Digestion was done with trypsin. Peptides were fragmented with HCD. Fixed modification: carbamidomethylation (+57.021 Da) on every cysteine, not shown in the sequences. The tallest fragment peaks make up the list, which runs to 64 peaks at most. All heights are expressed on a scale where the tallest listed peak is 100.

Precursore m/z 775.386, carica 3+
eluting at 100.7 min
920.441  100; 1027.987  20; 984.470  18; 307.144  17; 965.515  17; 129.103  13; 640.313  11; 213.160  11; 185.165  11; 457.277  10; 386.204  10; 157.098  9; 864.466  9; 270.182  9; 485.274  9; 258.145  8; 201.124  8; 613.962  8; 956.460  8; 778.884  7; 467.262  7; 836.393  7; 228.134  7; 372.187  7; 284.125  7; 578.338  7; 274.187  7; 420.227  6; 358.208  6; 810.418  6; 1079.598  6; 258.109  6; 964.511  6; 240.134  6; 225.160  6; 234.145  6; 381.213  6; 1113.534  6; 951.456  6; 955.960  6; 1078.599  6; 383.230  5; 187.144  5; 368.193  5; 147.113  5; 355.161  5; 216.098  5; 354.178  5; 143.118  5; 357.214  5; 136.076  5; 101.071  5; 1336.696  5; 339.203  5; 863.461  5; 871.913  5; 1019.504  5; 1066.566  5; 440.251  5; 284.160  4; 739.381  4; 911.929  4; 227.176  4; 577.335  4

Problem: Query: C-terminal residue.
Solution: Lysine (K)

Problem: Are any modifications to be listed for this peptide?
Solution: No, none to report.

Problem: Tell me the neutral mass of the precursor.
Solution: 2323.136 Da, the result of (m/z minus 1.00728) times 3.

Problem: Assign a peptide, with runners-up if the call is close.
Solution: VGLSGAPADACSTAQKAVGYICK
Estimated probability: 0.99

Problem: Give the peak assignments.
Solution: y1 +K 147.113 | y2 +C 307.144 | y3 +I 420.227 | y5 +GY 640.313 | y6 +V 739.381 | y7 +A 810.418 | y9 +QK 1066.566 | y14^2 778.884 | y15^2 +D 836.393 | y16^2 +A 871.913 | y17^2 +P 920.441 | y18^2 +A 955.960 | y19^2 +G 984.470 | y20^2 +S 1027.987 | b2 +VG 157.098 | b3 +L 270.182 | b4 +S 357.214 | b6 +GA 485.274 | y17-NH3^2 911.929 | b4-H2O 339.203 | b6-H2O 467.262 | a2 129.103 | a6 457.277 | int LS 201.124 | int SGA 216.098 | int AVG 228.134 | int APA 240.134 | int ADA 258.109 | int GLS 258.145 | int PAD 284.125 | int APAD 355.161 | Q immonium 101.071 | Y immonium 136.076 | y18^2 iso1 956.460

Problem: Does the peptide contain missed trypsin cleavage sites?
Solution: Number missed: 1, directly after K16.

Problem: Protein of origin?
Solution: N-acylneuraminate cytidylyltransferase (CMAS, Q8NFW8), residues 384 to 406.

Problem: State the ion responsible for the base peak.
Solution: Identity of m/z 920.441: y17^2 - the last 17 residues (PADACSTAQKAVGYICK), charge 2+.